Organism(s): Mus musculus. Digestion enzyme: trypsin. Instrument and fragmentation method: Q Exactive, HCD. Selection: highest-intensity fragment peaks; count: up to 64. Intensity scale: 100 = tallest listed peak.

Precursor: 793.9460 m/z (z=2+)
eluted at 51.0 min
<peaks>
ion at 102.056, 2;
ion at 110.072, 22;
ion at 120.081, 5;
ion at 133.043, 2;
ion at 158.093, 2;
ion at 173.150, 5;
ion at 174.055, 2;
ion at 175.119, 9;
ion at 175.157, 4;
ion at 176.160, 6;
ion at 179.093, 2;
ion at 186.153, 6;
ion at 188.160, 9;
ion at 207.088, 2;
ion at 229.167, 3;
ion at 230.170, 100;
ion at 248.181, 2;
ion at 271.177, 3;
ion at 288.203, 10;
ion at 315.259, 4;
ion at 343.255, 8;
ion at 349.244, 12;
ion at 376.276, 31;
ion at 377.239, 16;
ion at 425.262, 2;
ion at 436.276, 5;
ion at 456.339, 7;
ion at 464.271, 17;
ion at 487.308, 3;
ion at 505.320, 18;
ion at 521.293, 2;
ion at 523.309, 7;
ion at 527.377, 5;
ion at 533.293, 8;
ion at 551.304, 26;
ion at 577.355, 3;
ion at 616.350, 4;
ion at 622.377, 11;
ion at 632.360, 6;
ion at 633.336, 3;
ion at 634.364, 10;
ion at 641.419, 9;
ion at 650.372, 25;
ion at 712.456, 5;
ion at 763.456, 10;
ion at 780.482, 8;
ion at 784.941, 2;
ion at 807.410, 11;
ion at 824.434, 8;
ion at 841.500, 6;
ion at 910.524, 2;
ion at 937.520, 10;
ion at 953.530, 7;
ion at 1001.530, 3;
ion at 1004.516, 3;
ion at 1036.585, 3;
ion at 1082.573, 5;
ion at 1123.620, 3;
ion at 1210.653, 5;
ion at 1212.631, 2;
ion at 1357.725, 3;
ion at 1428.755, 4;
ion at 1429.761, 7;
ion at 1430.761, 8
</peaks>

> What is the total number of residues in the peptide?
Number of residues: 9.

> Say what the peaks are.
376.276 -> y1, 505.320 -> y2, 634.364 -> y3, 824.434 -> y4, 937.520 -> y5, 1036.585 -> y6, 1123.620 -> y7, 1210.653 -> y8, 377.239 -> b1, 464.271 -> b2, 551.304 -> b3, 650.372 -> b4, 763.456 -> b5, 953.530 -> b6, 1082.573 -> b7, 487.308 -> y2-H2O, 616.350 -> y3-H2O, 807.410 -> y4-NH3, 533.293 -> b3-H2O, 632.360 -> b4-H2O, 349.244 -> a1, 436.276 -> a2, 523.309 -> a3, 622.377 -> a4, 784.941 -> precursor-H2O++, 102.056 -> imm(E), 120.081 -> imm(F), 230.170 -> whole tag

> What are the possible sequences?
(tmt)-FSSVLW(kyn)EEK(tmt) (probable, 90%)

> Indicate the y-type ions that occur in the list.
y1, y2, y3, y4, y5, y6, y7 and y8.

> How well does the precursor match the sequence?
Calc. m/z 793.9452, error +1.1 ppm.

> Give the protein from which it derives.
Dehydrogenase/reductase SDR family member 4 (Dhrs4, Q99LB2), residues 220 to 228.

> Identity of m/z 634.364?
The peak at m/z 634.364 comes from y3, that is, the last 3 residues (EEK), charge 1+.